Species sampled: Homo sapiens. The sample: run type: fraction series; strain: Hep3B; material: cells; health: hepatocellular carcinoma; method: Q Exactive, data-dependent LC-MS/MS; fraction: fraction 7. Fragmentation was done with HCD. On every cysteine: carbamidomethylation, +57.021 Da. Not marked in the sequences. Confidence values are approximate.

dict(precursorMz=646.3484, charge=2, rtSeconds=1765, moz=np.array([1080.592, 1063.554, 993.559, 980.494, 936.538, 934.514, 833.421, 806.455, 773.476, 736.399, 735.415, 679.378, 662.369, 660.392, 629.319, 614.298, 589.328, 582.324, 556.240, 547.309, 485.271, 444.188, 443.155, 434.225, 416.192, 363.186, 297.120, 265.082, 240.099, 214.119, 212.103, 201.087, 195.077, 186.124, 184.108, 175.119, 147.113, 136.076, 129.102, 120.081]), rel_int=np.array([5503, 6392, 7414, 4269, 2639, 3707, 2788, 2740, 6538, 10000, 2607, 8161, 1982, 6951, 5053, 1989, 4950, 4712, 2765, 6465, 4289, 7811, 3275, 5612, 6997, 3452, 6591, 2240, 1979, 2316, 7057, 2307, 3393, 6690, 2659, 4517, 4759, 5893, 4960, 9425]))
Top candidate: NPSGYLLLASEK
Reliability: 99%
Modifications: none
Precursor mass error: +0.2 ppm
Matched intensity: 41%
Bonds covered: 10 of 11
Species: Homo sapiens
Observed mass: 1290.682 Da
Residues whose order the peaks leave open: S10-E11
Fragment ions:
ion	m/z
y1-H2O	129.102
imm Y	136.076
y1	147.113
a2	184.108
b2-NH3	195.077
b2	212.103
y3	363.186
y4	434.225
y5	547.309
y11++	589.328
b6-H2O	614.298
y6	660.392
y7	773.476
y8	936.538
y9	993.559
y10	1080.592